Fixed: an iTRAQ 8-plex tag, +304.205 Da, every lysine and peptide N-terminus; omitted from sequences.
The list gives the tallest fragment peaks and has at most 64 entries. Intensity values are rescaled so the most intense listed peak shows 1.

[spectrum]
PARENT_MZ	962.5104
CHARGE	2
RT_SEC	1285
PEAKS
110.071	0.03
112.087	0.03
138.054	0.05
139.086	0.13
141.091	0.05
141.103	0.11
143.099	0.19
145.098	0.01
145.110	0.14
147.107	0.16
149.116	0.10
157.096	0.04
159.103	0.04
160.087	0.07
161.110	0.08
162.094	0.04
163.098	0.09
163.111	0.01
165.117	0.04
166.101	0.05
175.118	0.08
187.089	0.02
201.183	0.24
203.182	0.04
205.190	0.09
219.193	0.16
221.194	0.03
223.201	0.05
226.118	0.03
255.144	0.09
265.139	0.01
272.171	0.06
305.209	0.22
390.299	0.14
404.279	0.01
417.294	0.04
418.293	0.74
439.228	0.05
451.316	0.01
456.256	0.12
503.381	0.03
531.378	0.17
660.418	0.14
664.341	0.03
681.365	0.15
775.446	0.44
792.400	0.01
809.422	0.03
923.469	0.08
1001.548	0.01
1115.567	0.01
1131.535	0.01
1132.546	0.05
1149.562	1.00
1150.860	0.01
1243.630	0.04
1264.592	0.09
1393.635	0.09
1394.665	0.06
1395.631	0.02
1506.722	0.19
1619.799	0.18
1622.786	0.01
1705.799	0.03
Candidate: ILEDPENQPQPSPR
Match probability: 99%
Other possibilities: none close
Modified residues: only the fixed ones | Elemental formula: C76[13C]7H134N23[15N]O28 | Calculated mass: 1923.0005 Da | Error: +3.0 ppm | Explained intensity: 63% | Cleavages seen: 10 of 13 | Neutral mass: 1923.006 Da | Residues whose order the peaks leave open: P5-E6, P9-Q10, P11-S12
Interpreted peaks: immonium R-NH3 = 112.09 | y1 = 175.12 | internal QP = 226.12 | y2-NH3 = 255.14 | y2 = 272.17 | whole tag = 305.21 | a1 = 390.30 | b1 = 418.29 | y4-NH3 = 439.23 | y4 = 456.26 | a2 = 503.38 | b2 = 531.38 | b3 = 660.42 | y6-NH3 = 664.34 | y6 = 681.37 | b4 = 775.45 | y7-NH3 = 792.40 | y7 = 809.42 | y8 = 923.47 | b6 = 1001.55 | b7 = 1115.57 | y10-H2O = 1131.54 | y10-NH3 = 1132.55 | y10 = 1149.56 | b8 = 1243.63 | y11 = 1264.59 | y12 = 1393.64 | y13 = 1506.72

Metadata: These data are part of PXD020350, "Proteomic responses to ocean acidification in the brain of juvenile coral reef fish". The sample is from Acanthochromis polyacanthus. Experimental condition: material: whole brain; time: juvenile, 5 weeks old; extract: protein, tryptic peptides, SCX fractionated; mixed channels: control and elevated CO2 (short-term, long-term, inter-generational) for sensitive and tolerant parental phenotypes. enzyme=trypsin. Note that the instrument was Q Exactive HF.